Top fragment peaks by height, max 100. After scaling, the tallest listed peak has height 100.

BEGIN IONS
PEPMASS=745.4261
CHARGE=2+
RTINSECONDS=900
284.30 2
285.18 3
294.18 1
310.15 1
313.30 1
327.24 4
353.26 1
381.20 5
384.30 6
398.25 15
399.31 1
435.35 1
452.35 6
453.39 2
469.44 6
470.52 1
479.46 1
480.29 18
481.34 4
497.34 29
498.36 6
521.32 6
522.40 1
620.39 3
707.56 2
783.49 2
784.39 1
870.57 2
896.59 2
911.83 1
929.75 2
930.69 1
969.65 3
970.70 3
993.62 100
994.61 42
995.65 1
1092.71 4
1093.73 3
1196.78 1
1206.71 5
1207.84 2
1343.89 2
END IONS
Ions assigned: 284.30 b3, 294.18 y2, 381.20 b4-NH3, 398.25 b4, 399.31 b4 isotope, 469.44 a5, 480.29 b5-NH3, 481.34 b5-NH3 isotope, 497.34 b5, 498.36 b5 isotope, 521.32 y4, 522.40 y4 isotope, 620.39 y5, 870.57 b8, 969.65 b9, 970.70 b9 isotope, 993.62 y8, 994.61 y8 isotope, 1092.71 y9, 1093.73 y9 isotope, 1196.78 b11, 1206.71 y10, 1207.84 y10 isotope
Rank 1: LAVNVPLYVNLM[+15.9949]K
Confidence in the match: 99%
Also possible: none close
Modifications: oxidation on M12 | Formula: C69H116N16O18S | Residues the ladder does not order: L1-V3, P6-Y8, N10-L11, M12-K13

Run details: The sample was obtained from Rattus norvegicus. Conditions of this sample: strain: CHO; material: cells; genotype: stable expression of RNG140-GFP; treatment: anti-GFP immunoprecipitation; extract: immunoprecipitate, in-gel trypsin digest. For digestion, trypsin was used. Spectrometer: LTQ Orbitrap Elite. MS2 resolution: low (0.5 m/z tolerance).